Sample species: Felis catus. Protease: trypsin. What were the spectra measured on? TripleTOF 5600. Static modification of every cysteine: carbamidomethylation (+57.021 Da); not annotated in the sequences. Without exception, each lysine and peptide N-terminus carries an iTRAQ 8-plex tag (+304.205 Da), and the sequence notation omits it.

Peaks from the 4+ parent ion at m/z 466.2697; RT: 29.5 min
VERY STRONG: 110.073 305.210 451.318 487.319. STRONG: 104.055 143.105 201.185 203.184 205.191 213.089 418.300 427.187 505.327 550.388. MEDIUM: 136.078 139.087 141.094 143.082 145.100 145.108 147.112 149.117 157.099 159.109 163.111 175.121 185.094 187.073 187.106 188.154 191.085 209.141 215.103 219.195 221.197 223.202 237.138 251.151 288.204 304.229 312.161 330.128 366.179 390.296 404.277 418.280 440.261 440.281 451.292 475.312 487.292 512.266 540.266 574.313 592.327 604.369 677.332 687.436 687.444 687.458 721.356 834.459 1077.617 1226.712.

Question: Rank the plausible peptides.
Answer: ISMPDVDLHVK, probability 99%

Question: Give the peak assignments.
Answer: {"451.318": "y1", "305.210": "tag ion", "487.319": "b2-H2O", "110.073": "H immonium", "505.327": "b2", "418.300": "b1", "550.388": "y2", "104.055": "M immonium", "390.296": "a1", "540.266": "internal PDVDL", "687.444": "y3", "366.179": "internal DLH", "330.128": "internal DVD", "1226.712": "y8"}

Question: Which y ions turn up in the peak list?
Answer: y1, y2, y3 and y8.